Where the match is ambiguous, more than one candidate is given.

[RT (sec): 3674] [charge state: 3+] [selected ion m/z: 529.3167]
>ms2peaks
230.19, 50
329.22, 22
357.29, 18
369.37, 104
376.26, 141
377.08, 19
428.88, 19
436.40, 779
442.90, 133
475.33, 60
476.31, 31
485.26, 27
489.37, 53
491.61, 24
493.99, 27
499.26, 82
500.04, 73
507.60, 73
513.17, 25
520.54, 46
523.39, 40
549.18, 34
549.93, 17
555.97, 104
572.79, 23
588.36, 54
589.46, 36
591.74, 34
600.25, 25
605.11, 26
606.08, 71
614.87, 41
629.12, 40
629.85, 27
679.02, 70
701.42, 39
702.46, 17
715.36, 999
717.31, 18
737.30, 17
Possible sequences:
- [TMT6plex]-VLASDAAAFLK[TMT6plex] plus a sodium ion in place of a proton (+21.982 Da), site not determined | 40%
Peak annotations: b1 at 329.22, b5 2+ at 369.37, y1 at 376.26, y1 13C at 377.08, y2 at 489.37, y7 2+ at 493.99, y9 2+ at 572.79, b4 at 600.25

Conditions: The biological material was derived from Homo sapiens. Experimental condition: material: cells (streptavidin-enriched proximity-labeled proteins); genotype: doxycycline-inducible AT1R-APEX overexpression; extract: biotin-streptavidin enrichment; method: TMT multiplexed labeling, Orbitrap. The digest was prepared with trypsin. Precursor fragmentation: CID. Expect fragment mass errors of up to 0.5 m/z.